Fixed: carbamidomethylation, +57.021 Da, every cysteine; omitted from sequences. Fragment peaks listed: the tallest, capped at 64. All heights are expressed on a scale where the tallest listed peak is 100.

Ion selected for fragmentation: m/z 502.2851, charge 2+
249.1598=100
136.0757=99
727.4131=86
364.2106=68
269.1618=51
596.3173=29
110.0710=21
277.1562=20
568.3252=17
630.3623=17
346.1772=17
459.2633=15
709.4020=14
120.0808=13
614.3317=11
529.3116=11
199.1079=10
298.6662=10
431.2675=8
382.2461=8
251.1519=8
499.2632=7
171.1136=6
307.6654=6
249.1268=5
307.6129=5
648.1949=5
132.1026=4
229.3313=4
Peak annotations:
y1 +L	132.1026
y2 +H	269.1618
y3 +L	382.2461
y4 +F	529.3116
y5 +T	630.3623
y6 +P	727.4131
y6^2+	364.2106
b2 +IY	277.1562
y2-18	251.1519
y6-18	709.4020
a2	249.1598
int(PT-28)	171.1136
int(PT)	199.1079
int(PTF)	346.1772
int(PTFL)	459.2633
int(PTFLH)	596.3173
imm(H)	110.0710
imm(F)	120.0808
imm(Y)	136.0757
Proposed peptide: IYPTFLHL [0.99]
PTMs: none
Chemical formula: C51H74N10O11
Theoretical neutral mass: 1002.5539 Da
Error: +1.8 ppm
Explained intensity: 89%
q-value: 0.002
Observed mass: 1002.556 Da
Specificity: one end was not made by the enzyme
Residues the ladder does not order: I1-Y2

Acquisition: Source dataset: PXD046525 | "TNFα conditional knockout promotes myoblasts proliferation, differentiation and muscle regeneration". Material from Mus musculus was analysed. Experimental condition: material: primary myoblasts; genotype: floxed control (Tnf flox); time: 2 days differentiation; extract: nuclear protein fraction. The digesting enzyme was trypsin. Measured on Orbitrap Exploris 480 (HCD).